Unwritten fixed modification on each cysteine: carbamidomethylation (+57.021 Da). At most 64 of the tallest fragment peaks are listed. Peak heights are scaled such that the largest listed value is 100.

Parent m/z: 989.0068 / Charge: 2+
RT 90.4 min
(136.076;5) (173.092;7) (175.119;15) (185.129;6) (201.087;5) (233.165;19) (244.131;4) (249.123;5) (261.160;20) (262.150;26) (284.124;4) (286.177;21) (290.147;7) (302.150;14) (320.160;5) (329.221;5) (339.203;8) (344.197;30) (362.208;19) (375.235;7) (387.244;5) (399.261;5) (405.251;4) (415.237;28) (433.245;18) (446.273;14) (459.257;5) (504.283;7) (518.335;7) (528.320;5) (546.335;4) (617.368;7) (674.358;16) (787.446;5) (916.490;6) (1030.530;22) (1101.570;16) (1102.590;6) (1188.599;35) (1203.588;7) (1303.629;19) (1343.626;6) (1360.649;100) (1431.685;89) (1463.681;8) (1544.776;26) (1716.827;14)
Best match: LFTALAGDSANELNNALSR
Match confidence: 99%
Elemental formula: C84H137N25O30 | Calculated monoisotopic mass: 1975.9963 Da | Error: +1.4 ppm | Bonds covered: 15 of 18 | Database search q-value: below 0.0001 | Organism: Paracoccus denitrificans | Observed mass: 1975.999 Da | Residues whose order the peaks leave open: L1-F2, G7-D8
Fragment ions:
173.09: int TA
175.12: y1
185.13: int AL
233.17: a2
249.12: int FT
261.16: b2
262.15: y2
286.18: int TAL
302.15: int FTA-H2O
320.16: int FTA
344.20: b3-H2O
362.21: b3
375.24: y3
405.25: a4
415.24: b4-H2O
433.25: b4
446.27: y4
518.34: a5
528.32: b5-H2O
546.34: b5
617.37: b6
674.36: y6
787.45: y7
916.49: y8
1030.53: y9
1101.57: y10
1188.60: y11
1343.63: y13-NH3
1360.65: y13
1431.69: y14
1544.78: y15

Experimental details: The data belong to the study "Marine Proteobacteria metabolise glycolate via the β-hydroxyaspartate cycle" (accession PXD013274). Species: Paracoccus denitrificans PD1222. Protein digestion was performed with trypsin. These spectra were measured on Q Exactive.